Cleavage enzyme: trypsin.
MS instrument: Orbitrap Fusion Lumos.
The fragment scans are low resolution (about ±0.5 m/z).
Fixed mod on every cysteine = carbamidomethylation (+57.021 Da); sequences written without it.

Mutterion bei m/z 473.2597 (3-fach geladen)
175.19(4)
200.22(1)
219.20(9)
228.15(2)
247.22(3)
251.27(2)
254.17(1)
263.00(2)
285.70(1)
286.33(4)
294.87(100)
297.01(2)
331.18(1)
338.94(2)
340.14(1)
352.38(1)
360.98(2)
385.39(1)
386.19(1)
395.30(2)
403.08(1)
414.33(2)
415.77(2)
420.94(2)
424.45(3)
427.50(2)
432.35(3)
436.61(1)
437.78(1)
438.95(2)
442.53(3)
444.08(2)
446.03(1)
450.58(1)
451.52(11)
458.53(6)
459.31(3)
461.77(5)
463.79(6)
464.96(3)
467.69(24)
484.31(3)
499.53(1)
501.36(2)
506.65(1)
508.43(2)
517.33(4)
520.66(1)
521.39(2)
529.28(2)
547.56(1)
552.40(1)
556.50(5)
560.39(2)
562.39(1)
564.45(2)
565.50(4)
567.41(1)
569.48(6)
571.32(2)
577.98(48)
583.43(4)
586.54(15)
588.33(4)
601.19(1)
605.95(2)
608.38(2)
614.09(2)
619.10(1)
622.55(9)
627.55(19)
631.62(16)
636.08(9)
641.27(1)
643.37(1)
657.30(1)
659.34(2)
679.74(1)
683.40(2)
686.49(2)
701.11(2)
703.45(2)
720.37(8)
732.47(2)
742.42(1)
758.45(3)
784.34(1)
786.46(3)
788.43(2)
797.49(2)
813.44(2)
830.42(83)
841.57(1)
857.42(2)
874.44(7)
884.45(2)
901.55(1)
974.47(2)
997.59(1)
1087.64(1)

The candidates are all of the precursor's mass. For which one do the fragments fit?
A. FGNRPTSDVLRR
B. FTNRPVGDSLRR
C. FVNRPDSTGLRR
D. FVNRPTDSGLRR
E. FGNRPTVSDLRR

Option D. For the b and y ions, the match counts are 9 for A, 10 for B, 19 for C, 25 for D and 8 for E.

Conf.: secure
Ions assigned: [(175.19, "y1"), (588.33, "y5"), (294.87, "y5++"), (451.52, "y8++"), (586.54, "y10++"), (636.08, "y11++"), (247.22, "b2"), (517.33, "b4"), (830.42, "b7"), (415.77, "b7++"), (622.55, "b11++"), (484.31, "y4-NH3"), (571.32, "y5-NH3"), (786.46, "y7-H2O"), (219.20, "a2"), (467.69, "precursor-H2O+++")]